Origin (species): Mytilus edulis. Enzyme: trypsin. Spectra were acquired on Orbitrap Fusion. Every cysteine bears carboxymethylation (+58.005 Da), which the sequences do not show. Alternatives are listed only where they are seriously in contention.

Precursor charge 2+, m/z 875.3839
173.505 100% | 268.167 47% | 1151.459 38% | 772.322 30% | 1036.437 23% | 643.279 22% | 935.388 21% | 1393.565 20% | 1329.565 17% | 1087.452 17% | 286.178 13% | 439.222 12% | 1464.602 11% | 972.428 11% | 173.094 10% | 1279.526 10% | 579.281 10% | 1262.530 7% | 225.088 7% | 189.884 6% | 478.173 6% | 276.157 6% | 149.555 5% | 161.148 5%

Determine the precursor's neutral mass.
Evaluating 2 × (m/z − 1.00728) gives 1748.753 Da.

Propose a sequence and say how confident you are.
- ATLANQDTYEGM[Oxidation]YEK	99%

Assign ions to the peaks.
b2+ (173.094), b3-H2O+ (268.167), y2+ (276.157), b3+ (286.178), y3+ (439.222), y5-CH4SO+ (579.281), y5+ (643.279), y6+ (772.322), y7+ (935.388), y8+ (1036.437), y9+ (1151.459), y10+ (1279.526), y11-CH4SO+ (1329.565), y11+ (1393.565), y12+ (1464.602)

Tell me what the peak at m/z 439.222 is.
m/z 439.222 is y3+: the last 3 residues (YEK), charge 1+.

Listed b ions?
b2 and b3.